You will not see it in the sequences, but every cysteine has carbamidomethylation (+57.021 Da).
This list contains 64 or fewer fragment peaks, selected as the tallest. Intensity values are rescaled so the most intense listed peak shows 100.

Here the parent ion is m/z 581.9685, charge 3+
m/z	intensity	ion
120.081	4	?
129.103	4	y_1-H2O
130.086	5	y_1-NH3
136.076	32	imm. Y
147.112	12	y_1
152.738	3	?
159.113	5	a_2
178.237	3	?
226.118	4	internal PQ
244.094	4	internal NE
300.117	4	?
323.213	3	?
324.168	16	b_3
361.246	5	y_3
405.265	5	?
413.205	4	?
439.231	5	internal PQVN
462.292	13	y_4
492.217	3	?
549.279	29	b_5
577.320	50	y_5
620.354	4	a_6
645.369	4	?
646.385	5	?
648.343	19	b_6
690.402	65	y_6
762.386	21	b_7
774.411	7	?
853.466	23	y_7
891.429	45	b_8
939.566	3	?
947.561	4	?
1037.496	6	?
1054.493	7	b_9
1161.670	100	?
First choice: SVHPQVNEYIDTTLK
Match probability: 99%
Elemental formula: C77H122N20O26 | Monoisotopic mass: 1742.8839 Da | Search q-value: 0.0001 | Protein match: Mitotic spindle assembly checkpoint protein MAD2B-like (LOC113502001, A0A7E5WG90) | Protein positions: 46-60 | Observed mass: 1742.884 Da

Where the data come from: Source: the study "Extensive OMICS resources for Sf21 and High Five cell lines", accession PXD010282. Species listed for the study: Spodoptera frugiperda and Trichoplusia ni. Sample conditions: strain: High Five; material: cells; extract: tryptic peptides, high pH reversed-phase prefractionated; method: MaxQuant Andromeda peak list, HCD FTMS. Protein cleavage by trypsin. Processing: isotope clusters collapsed and converted to charge 1; other peaks left as measured.